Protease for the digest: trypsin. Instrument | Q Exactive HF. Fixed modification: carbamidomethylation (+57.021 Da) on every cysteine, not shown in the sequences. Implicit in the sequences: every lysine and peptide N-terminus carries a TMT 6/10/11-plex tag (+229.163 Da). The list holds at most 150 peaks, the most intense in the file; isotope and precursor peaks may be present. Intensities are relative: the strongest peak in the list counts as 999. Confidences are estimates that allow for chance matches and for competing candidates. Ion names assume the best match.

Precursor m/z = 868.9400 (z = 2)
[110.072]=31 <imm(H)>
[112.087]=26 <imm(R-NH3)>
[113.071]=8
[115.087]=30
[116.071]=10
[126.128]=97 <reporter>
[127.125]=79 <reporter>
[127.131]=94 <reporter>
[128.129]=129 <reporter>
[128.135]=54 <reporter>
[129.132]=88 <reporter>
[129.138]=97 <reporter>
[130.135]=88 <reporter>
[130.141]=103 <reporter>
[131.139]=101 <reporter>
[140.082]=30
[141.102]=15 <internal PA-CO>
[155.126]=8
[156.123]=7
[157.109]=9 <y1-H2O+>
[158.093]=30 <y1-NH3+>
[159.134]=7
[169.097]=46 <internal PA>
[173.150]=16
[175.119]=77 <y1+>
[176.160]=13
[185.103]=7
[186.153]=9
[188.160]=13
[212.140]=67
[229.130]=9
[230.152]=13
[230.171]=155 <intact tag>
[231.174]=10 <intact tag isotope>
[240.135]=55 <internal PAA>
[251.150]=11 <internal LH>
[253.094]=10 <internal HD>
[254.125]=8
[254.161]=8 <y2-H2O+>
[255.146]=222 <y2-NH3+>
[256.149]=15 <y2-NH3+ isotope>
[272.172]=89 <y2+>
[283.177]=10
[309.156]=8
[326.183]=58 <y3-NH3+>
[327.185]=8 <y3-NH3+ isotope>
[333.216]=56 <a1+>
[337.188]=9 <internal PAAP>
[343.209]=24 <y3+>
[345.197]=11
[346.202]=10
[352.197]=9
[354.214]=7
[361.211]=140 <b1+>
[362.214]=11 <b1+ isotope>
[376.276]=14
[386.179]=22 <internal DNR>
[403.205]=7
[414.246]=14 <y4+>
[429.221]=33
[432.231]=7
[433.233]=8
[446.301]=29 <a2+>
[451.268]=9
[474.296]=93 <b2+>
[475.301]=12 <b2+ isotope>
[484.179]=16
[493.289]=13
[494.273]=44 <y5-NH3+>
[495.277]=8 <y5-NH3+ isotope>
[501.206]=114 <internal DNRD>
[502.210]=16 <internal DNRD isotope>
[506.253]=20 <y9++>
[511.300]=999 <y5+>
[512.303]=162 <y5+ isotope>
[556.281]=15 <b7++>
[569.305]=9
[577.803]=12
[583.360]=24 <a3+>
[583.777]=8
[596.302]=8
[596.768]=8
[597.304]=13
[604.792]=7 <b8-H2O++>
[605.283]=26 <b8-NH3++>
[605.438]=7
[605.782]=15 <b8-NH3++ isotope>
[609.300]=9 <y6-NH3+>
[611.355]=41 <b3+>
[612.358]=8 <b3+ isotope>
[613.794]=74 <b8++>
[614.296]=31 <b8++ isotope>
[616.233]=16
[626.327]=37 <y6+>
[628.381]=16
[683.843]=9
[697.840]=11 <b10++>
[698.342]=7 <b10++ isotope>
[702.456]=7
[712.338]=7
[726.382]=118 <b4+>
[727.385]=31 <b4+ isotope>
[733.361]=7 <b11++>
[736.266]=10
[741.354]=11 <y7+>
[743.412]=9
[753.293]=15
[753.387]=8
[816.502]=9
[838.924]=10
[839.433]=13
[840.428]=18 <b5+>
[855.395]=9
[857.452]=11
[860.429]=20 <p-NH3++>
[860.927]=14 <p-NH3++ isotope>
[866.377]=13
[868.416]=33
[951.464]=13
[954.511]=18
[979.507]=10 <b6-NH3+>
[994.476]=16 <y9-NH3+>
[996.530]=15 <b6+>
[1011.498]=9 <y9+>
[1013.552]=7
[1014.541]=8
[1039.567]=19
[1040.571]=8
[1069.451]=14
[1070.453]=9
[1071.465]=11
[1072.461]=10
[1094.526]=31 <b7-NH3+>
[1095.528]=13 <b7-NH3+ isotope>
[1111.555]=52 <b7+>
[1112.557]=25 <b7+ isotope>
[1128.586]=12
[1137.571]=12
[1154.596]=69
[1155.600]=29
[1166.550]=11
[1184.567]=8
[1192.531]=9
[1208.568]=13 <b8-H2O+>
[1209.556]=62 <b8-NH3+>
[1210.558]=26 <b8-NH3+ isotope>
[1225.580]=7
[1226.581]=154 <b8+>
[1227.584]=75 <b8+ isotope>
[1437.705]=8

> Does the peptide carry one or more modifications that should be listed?
No, nothing to report.

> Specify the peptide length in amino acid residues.
It contains 13 residues.

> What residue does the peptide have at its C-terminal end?
Arginine, i.e. R.

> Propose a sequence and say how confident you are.
1. MLHDNRDDPAAPR, 0.99

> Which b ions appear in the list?
b1, b2, b3, b4, b5, b6, b7, b8, b10 and b11.